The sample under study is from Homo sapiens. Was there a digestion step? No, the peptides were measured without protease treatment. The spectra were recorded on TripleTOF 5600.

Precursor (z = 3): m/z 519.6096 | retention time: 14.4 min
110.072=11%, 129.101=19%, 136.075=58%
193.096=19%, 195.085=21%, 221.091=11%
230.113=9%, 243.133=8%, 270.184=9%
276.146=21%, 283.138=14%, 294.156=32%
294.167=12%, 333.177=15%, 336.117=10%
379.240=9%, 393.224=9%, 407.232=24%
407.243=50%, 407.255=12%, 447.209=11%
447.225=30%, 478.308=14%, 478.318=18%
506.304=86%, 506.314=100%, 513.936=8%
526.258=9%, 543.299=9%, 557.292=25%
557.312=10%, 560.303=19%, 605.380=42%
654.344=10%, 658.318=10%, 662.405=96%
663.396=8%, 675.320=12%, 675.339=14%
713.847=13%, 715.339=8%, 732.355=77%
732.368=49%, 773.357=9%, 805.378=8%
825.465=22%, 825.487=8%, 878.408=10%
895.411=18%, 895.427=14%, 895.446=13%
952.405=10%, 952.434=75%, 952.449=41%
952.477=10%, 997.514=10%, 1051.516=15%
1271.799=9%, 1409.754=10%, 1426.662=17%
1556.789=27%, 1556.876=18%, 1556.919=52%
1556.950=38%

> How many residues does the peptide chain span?
A total of 15 residues.

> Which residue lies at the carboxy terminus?
It is glutamate (E).

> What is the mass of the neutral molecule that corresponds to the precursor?
Result 1555.807 Da; calc: (m/z − 1.00728) × 3.

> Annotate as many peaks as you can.
- 333.177: y3 +GKE
- 447.225: y4 +N
- 560.303: y5 +L
- 675.339: y6 +D
- 732.355: y7 +G
- 895.411: y8 +Y
- 952.434: y9 +G
- 1051.516: y10 +V
- 526.258: y10++
- 195.085: b2 +HG
- 294.156: b3 +V
- 407.243: b4 +L
- 506.304: b5 +V
- 605.380: b6 +V
- 662.405: b7 +G
- 825.465: b8 +Y
- 997.514: b10 +GD
- 1409.754: b14
- 658.318: y6-NH3
- 715.339: y7-NH3
- 878.408: y8-NH3
- 379.240: a4
- 478.318: a5
- 513.936: p-NH3+++
- 193.096: int. GY-CO
- 221.091: int. GY
- 270.184: int. GVL
- 336.117: int. YGD
- 110.072: immonium H
- 136.075: immonium Y

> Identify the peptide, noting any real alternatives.
1. HGVLVVGYGDLNGKE	very strong

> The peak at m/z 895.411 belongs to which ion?
For m/z 895.411, the assignment is y8: the last 8 residues (YGDLNGKE), charge 1+.